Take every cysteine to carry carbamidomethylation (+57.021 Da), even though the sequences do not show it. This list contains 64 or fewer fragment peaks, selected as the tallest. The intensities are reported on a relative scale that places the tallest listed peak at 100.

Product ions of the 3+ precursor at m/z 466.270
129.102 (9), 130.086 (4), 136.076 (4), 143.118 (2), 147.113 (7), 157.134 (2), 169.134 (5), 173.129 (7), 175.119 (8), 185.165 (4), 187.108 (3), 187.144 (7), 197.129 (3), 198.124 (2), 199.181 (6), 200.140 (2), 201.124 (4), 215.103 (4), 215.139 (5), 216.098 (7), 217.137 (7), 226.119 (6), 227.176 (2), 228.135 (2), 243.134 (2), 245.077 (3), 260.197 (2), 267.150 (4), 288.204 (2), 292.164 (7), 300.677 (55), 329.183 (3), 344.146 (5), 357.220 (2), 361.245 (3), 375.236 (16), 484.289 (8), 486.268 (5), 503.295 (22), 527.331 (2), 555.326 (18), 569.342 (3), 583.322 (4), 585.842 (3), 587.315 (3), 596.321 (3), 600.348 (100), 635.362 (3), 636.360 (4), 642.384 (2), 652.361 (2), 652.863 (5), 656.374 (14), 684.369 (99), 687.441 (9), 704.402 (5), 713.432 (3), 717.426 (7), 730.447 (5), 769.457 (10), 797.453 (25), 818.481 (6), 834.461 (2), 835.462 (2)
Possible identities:
* DRVLAELPQSLR - high
Modified residues: none
Theoretical neutral mass: 1395.7834 Da
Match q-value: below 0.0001
Protein match: Ras-related protein Rab-34 (Rab34, A0A9J7K0Q7)
Location: 10-21
Observed mass: 1395.788 Da
Fragment assignments:
129.102 9 unknown
130.086 4 unknown
136.076 4 unknown
143.118 2 unknown
147.113 7 unknown
157.134 2 unknown
169.134 5 unknown
173.129 7 internal-SL-CO
175.119 8 y1
185.165 4 unknown
187.108 3 unknown
187.144 7 unknown
197.129 3 unknown
198.124 2 internal-PQ-CO
199.181 6 unknown
200.140 2 unknown
201.124 4 internal-SL
215.103 4 unknown
215.139 5 internal-EL-CO
216.098 7 internal-QS
217.137 7 unknown
226.119 6 internal-PQ
227.176 2 unknown
228.135 2 unknown
243.134 2 internal-EL
245.077 3 unknown
260.197 2 unknown
267.150 4 unknown
288.204 2 y2
292.164 7 y5-NH3++
300.677 55 y5++
329.183 3 internal-QSL
344.146 5 unknown
357.220 2 y6++
361.245 3 unknown
375.236 16 y3
484.289 8 b4
486.268 5 y4-NH3
503.295 22 y4
527.331 2 a5
555.326 18 b5
569.342 3 unknown
583.322 4 y5-NH3
585.842 3 unknown
587.315 3 unknown
596.321 3 unknown
600.348 100 y5
635.362 3 unknown
636.360 4 unknown
642.384 2 unknown
652.361 2 unknown
652.863 5 unknown
656.374 14 a6
684.369 99 b6
687.441 9 unknown
704.402 5 unknown
713.432 3 y6
717.426 7 unknown
730.447 5 unknown
769.457 10 a7
797.453 25 b7
818.481 6 unknown
834.461 2 unknown
835.462 2 unknown

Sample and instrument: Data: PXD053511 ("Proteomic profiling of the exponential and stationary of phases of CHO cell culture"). This one is from Cricetulus griseus. Recorded for this sample: strain: CHO-K1GS (non-antibody producing); material: cell pellet; medium: CD FortiCHO with 4 mM L-glutamine; treatment: cycloheximide before harvest; dose: 100 µg/ml for 5 min; time: 96 h (exponential phase). Digested with trypsin. Data were collected with HCD fragmentation on Orbitrap Eclipse.